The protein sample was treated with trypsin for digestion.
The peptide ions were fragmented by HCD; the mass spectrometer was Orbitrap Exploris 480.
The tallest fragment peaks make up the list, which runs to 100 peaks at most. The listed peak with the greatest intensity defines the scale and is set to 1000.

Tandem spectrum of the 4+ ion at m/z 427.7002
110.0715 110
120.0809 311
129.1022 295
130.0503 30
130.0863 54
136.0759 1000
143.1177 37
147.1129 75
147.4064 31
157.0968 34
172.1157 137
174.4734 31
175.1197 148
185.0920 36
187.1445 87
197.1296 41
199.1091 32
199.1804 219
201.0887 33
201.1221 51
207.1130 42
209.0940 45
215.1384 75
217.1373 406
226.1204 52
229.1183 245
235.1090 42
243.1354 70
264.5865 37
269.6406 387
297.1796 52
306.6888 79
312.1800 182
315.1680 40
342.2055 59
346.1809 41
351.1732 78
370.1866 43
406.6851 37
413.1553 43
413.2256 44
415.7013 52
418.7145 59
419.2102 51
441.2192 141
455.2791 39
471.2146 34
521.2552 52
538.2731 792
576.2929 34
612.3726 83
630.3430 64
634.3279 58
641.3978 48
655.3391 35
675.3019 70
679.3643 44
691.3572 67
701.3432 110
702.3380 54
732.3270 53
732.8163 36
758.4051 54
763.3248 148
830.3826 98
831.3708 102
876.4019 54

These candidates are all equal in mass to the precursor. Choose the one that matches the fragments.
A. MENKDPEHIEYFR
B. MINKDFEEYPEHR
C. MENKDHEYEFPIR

The answer is MINKDFEEYPEHR, option B.

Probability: 0.99
Annotated peaks:
- 136.08: imm Y
- 538.27: y4+
- 217.14: a2+
- 269.64: y4++
- 120.08: imm F
- 312.18: y2+
- 175.12: y1+
- 441.22: y3+
- 110.07: imm H
- 701.34: y5+
- 830.38: y6+
- 351.17: y5++
- 675.30: y10++
- 732.33: y11++
- 521.26: y4-NH3+
- 415.70: y6++
- 406.69: y6-H2O++
- 471.21: y7-H2O++